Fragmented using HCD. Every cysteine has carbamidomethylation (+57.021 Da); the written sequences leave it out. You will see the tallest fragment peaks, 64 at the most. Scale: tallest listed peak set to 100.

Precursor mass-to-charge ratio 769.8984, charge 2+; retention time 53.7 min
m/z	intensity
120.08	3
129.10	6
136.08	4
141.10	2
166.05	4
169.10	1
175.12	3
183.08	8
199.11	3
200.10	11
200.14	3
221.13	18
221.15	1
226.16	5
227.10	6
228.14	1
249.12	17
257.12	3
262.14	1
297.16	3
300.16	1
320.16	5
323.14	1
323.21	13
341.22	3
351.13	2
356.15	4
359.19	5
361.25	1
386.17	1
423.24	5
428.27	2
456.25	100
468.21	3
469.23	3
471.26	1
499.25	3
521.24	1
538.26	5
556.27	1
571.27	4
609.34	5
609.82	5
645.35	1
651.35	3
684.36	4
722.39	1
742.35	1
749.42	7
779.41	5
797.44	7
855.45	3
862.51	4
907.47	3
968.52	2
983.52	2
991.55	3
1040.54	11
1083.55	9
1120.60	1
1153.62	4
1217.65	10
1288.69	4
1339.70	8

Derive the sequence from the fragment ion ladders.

For the precursor at m/z 769.8984 in charge state 2+, the neutral mass is 1537.782 Da.

Beginning at water plus a proton (19.018), read the y ions from the C-terminus:
y2 262.14: +243.12 = a gap consistent with D + K, or R + S
y3 359.19: +97.05 = P
y4 456.25: +97.06 = P
y5 571.27: +115.02 = D
y6 684.36: +113.09 = L/I
y7 797.44: +113.08 = L/I
y8 983.52: +186.08 = W
y9 1040.54: +57.02 = G
y10 1153.62: +113.08 = L/I
y? 1339.70: +186.08 = a gap consistent with W, or A + D, or E + G
Taking the last y ion from MH+ leaves 199.09 = a gap consistent with A + Q

b ions read from the N-terminal end; the starting point is a proton (1.007):
b2 200.10: +199.09 = a gap consistent with A + Q
b3 257.12: +57.02 = G
b4 386.17: +129.05 = E
b5 499.25: +113.08 = L/I
b6 556.27: +57.02 = G
b7 742.35: +186.08 = W
b9 968.52: +226.17 = a gap consistent with L/I + L/I
b10 1083.55: +115.03 = D

Reading, N- to C-terminus: {199.09}GELGWLLDPP{243.12} (unresolved stretches are given as masses). Read L as L or I.

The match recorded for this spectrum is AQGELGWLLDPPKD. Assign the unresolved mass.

- AQ: calculated 199.096, observed 199.09
- KD: calculated 243.122, observed 243.12
Calculated mass 1537.778 Da; observed 1537.782 Da.

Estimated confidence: secure
Explained peaks:
183.08 b2-NH3+
200.10 b2+
226.16 int. PK
257.12 b3+
262.14 y2+
300.16 int. GEL
323.21 int. PPK
359.19 y3+
386.17 b4+
456.25 y4+
471.26 a5+
499.25 b5+
538.26 b6-H2O+
556.27 b6+
571.27 y5+
684.36 y6+
742.35 b7+
797.44 y7+
968.52 b9+
983.52 y8+
1040.54 y9+
1083.55 b10+
1153.62 y10+
1339.70 y12+